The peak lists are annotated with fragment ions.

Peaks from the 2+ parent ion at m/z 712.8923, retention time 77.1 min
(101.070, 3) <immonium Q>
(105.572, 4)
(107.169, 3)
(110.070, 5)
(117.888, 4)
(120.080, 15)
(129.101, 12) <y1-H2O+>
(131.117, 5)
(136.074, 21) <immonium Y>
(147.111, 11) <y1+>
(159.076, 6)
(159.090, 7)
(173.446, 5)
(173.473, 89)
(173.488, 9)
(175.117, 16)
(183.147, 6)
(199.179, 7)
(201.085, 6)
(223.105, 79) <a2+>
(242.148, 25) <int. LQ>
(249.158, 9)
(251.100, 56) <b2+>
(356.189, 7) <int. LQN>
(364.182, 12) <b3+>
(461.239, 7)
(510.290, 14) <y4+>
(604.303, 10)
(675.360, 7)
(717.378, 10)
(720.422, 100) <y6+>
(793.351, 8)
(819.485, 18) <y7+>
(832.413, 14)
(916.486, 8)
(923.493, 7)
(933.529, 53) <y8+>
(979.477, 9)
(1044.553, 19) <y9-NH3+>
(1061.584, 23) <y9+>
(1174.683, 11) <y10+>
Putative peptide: SYLQNVPLSYLK [99%]
PTMs: none; Formula: C67H105N15O19; Calculated mass: 1423.7711 Da; Error: -0.7 ppm; Bond coverage: 7 of 11; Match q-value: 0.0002; Protein match: NADH dehydrogenase [ubiquinone] 1 alpha subcomplex subunit 10, mitochondrial (ROHU_018813, A0A498NBA5); Observed mass: 1423.770 Da

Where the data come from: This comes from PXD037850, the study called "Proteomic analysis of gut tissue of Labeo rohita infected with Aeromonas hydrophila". The sample under study is from Labeo rohita. Sample conditions: material: intestine tissue; treatment: vehicle (PBS injection); time: 48 hours post infection. Enzyme used for proteolysis: trypsin. Instrument = Orbitrap Fusion; fragmentation = HCD.